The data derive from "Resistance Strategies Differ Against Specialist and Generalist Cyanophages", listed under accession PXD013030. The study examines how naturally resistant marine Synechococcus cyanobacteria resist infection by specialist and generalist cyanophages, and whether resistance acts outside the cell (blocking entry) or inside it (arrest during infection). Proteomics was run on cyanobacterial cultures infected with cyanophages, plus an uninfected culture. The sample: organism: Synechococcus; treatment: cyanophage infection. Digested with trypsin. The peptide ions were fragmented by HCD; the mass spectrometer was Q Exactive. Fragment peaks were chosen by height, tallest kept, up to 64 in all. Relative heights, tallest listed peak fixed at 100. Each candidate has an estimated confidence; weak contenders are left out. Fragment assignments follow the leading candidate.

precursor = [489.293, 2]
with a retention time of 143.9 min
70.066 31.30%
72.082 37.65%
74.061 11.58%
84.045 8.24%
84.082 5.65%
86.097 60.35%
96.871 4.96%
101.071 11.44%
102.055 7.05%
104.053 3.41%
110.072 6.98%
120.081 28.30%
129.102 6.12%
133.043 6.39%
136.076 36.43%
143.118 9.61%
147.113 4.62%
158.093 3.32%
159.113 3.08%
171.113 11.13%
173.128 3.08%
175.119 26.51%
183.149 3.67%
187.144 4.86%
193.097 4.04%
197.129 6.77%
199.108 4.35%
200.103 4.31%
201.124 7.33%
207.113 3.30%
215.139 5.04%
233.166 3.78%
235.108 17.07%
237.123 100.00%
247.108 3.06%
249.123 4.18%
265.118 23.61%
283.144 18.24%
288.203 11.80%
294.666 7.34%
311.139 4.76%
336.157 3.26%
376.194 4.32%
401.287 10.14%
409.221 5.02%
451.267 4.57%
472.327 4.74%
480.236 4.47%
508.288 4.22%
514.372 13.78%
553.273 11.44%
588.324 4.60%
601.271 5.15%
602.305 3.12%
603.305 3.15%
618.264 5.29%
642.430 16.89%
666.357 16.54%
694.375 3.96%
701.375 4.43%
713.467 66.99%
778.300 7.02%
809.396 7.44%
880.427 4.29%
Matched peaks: [(74.061, "a1"), (84.045, "Q-NH3 immonium"), (86.097, "L/I immonium"), (101.071, "Q immonium"), (136.076, "Y immonium"), (158.093, "y1-NH3"), (175.119, "y1"), (200.103, "int AQ"), (207.113, "int YA-CO"), (235.108, "int YA"), (237.123, "a2"), (247.108, "b2-H2O"), (265.118, "b2"), (288.203, "y2"), (336.157, "b3"), (401.287, "y3"), (514.372, "y4"), (642.430, "y5"), (713.467, "y6")]
Assignment: TYAQLLLR
Confidence: 99%
Runners-up: -
Chemical formula: C45H76N12O12 | Bond coverage: 6 of 7 | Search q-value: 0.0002